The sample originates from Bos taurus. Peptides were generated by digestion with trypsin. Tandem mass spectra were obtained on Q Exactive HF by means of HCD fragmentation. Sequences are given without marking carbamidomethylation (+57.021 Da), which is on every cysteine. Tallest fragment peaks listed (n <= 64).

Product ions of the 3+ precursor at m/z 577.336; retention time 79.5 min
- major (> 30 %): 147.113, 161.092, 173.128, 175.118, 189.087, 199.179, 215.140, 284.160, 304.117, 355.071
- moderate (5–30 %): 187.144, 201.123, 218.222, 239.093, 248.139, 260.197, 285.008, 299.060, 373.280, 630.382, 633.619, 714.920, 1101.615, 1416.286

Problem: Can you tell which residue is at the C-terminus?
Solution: The residue is lysine (K).

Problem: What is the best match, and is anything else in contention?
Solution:
- TSLLTLEDVKQELIK, probability 0.99

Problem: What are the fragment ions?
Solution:
147.11  y_1
161.09  a_2
173.13  SL-CO internal
187.14  y_3^2
189.09  b_2
201.12  SL internal
215.14  LT internal
260.20  y_2
284.16  b_3-H2O
373.28  y_3
630.38  y_5
714.92  y_12^2
1101.62  y_9